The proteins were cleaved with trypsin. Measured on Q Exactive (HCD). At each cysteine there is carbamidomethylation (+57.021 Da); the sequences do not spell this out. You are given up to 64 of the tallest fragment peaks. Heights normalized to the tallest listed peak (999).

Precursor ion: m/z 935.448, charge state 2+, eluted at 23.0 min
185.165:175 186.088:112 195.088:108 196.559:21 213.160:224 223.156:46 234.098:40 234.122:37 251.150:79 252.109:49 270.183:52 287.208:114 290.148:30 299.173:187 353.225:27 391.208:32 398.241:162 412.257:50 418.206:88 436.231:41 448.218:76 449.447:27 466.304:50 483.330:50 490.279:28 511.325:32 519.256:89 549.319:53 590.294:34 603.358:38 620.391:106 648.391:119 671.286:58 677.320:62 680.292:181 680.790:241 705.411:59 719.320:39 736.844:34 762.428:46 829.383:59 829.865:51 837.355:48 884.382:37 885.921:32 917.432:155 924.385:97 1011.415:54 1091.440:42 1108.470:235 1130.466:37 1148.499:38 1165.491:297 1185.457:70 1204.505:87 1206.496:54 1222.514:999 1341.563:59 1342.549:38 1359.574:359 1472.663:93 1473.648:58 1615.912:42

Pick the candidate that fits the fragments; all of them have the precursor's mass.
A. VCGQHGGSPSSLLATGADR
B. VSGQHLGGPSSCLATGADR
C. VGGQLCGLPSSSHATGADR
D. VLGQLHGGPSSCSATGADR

Best fit: D

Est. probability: 0.99
Marked peaks: 290.148 is y2, 418.206 is y4, 519.256 is y5, 590.294 is y6, 677.320 is y7, 837.355 is y8, 924.385 is y9, 1011.415 is y10, 1108.470 is y11, 1165.491 is y12, 1222.514 is y13, 1359.574 is y14, 680.292 is y14²⁺, 1472.663 is y15, 736.844 is y15²⁺, 829.383 is y17²⁺, 885.921 is y18²⁺, 213.160 is b2, 270.183 is b3, 398.241 is b4, 511.325 is b5, 648.391 is b6, 705.411 is b7, 762.428 is b8, 1091.440 is y11-NH3, 1204.505 is y13-H2O, 1341.563 is y14-H2O, 1342.549 is y14-NH3, 671.286 is y14-H2O²⁺, 185.165 is a2, 483.330 is a5, 620.391 is a6, 186.088 is int GQ, 195.088 is int HG, 223.156 is int LH-CO, 251.150 is int LH, 252.109 is int HGG, 299.173 is int LGQ, 412.257 is int LGQL, 436.231 is int GQLH, 680.790 is y14²⁺ M+1